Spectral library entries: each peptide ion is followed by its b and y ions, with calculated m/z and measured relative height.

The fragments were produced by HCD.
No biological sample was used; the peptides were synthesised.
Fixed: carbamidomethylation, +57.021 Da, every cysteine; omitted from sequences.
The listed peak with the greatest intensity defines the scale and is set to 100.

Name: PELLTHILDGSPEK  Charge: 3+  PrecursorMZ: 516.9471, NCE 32
147.113; 42 (y1+) / 227.103; 76 (b2+)
276.155; 6 (y2+) / 340.187; 24 (b3+)
346.192; 77 (b6++) / 373.208; 62 (y3+)
402.734; 22 (b7++) / 453.271; 8 (b4+)
459.276; 6 (b8++) / 498.261; 28 (y9++)
516.790; 17 (b9++) / 545.301; 6 (b10++)
548.785; 26 (y10++) / 554.318; 12 (b5+)
588.817; 6 (b11++) / 605.327; 20 (y11++)
632.289; 51 (y6+) / 661.869; 48 (y12++)
691.377; 44 (b6+) / 726.391; 32 (y13++)
745.373; 100 (y7+) / 804.461; 8 (b7+)
858.457; 38 (y8+) / 917.545; 4 (b8+)
995.516; 10 (y9+) / 1096.563; 11 (y10+)
1176.626; 6 (b11+) / 1209.647; 3 (y11+)

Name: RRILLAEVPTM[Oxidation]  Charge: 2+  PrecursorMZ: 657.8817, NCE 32
166.053; 100 (y1+) / 267.101; 11 (y2+)
364.154; 74 (y3+) / 426.774; 55 (b7++)
463.222; 10 (y4+) / 476.309; 34 (b8++)
524.835; 18 (b9++) / 575.359; 11 (b10++)
852.541; 20 (b7+) / 951.610; 37 (b8+)

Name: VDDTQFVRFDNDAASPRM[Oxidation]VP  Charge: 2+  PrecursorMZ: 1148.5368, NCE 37
116.071; 23 (y1+) / 215.103; 16 (b2+)
215.139; 13 (y2+) / 330.130; 32 (b3+)
431.177; 25 (b4+) / 559.236; 23 (b5+)
615.328; 21 (y5+) / 706.304; 20 (b6+)
844.435; 22 (y8+) / 961.474; 23 (b8+)
967.953; 57 (b17++) / 983.976; 17 (y17++)
1108.542; 19 (b9+) / 1223.569; 87 (b10+)
1452.639; 100 (b12+) / 1681.745; 16 (b15+)

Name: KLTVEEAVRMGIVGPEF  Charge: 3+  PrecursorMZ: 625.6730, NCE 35
166.086; 100 (y1+) / 242.186; 12 (b2+)
295.129; 2 (y2+) / 343.234; 5 (b3+)
392.182; 16 (y3+) / 442.302; 5 (b4+)
449.203; 10 (y4+) / 513.801; 4 (b9++)
548.271; 3 (y5+) / 571.345; 3 (b5+)
579.321; 2 (b10++) / 607.832; 35 (b11++)
664.374; 37 (b12++) / 713.908; 12 (b13++)
742.419; 26 (b14++) / 771.425; 2 (b7+)
790.945; 2 (b15++) / 855.466; 8 (b16++)
870.493; 2 (b8+) / 1026.594; 1 (b9+)
1157.635; 2 (b10+) / 1214.656; 3 (b11+)
1327.740; 2 (b12+)

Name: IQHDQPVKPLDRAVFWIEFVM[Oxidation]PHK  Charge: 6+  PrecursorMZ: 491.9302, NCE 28
147.113; 16 (y1+) / 191.116; 5 (y3++)
242.150; 14 (b2+) / 264.634; 5 (y4++)
284.172; 24 (y2+) / 311.651; 6 (b5++)
314.168; 14 (y5++) / 339.513; 6 (y8+++)
379.209; 5 (b3+) / 381.224; 69 (y3+)
387.702; 39 (y6++) / 409.711; 8 (b7++)
452.223; 29 (y7++) / 494.236; 6 (b4+)
508.765; 13 (y8++) / 528.260; 42 (y4+)
533.298; 16 (b14+++) / 582.321; 100 (b15+++)
622.294; 14 (b5+) / 627.328; 35 (y5+)
644.348; 78 (b16+++) / 682.042; 15 (b17+++)
710.384; 12 (y17+++) / 725.057; 20 (b18+++)
774.397; 26 (y6+) / 799.444; 17 (b14++)
818.416; 12 (b7+) / 872.978; 40 (b15++)
902.472; 7 (y22+++) / 903.439; 20 (y7+)
966.018; 16 (b16++)

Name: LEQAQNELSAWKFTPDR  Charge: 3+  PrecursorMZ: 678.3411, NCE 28
175.119; 20 (y1+) / 243.134; 53 (b2+)
371.193; 25 (b3+) / 382.208; 7 (y6++)
387.199; 19 (y3+) / 442.230; 14 (b4+)
475.248; 7 (y7++) / 488.246; 16 (y4+)
510.767; 4 (y8++) / 570.288; 7 (b5+)
610.825; 22 (y10++) / 635.315; 34 (y5+)
675.346; 22 (y11++) / 732.367; 56 (y12++)
763.410; 12 (y6+) / 773.388; 10 (b13++)
796.397; 43 (y13++) / 813.374; 2 (b7+)
823.912; 3 (b14++) / 831.915; 100 (y14++)
895.945; 86 (y15++) / 949.489; 11 (y7+)
960.466; 15 (y16++) / 1020.526; 3 (y8+)
1107.558; 13 (y9+) / 1220.642; 6 (y10+)

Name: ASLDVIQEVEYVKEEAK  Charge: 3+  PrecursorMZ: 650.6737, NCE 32
147.113; 42 (y1+) / 159.076; 37 (b2+)
218.150; 27 (y2+) / 387.187; 30 (b4+)
476.235; 20 (y4+) / 547.790; 20 (y9++)
604.330; 24 (y5+) / 676.341; 60 (y11++)
732.883; 100 (y12++) / 782.417; 39 (y13++)
839.930; 59 (y14++) / 866.462; 22 (y7+)
896.472; 28 (y15++) / 995.504; 35 (y8+)
1094.573; 35 (y9+) / 1223.615; 44 (y10+)
1351.674; 29 (y11+)

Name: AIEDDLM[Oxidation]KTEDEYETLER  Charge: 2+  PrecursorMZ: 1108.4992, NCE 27
175.119; 36 (y1+) / 185.128; 18 (b2+)
304.162; 10 (y2+) / 417.246; 14 (y3+)
429.198; 6 (b4+) / 518.293; 34 (y4+)
544.225; 30 (b5+) / 647.336; 15 (y5+)
657.309; 23 (b6+) / 780.348; 11 (y12++)
804.344; 16 (b7+) / 810.399; 26 (y6+)
836.890; 37 (y13++) / 894.404; 25 (y14++)
932.439; 15 (b8+) / 939.442; 63 (y7+)
951.917; 29 (y15++) / 1016.439; 38 (y16++)
1033.487; 16 (b9+) / 1054.469; 34 (y8+)
1072.981; 7 (y17++) / 1162.530; 10 (b10+)
1183.511; 40 (y9+) / 1277.557; 25 (b11+)
1284.559; 100 (y10+) / 1406.599; 9 (b12+)
1412.654; 50 (y11+) / 1559.689; 20 (y12+)
1672.773; 7 (y13+)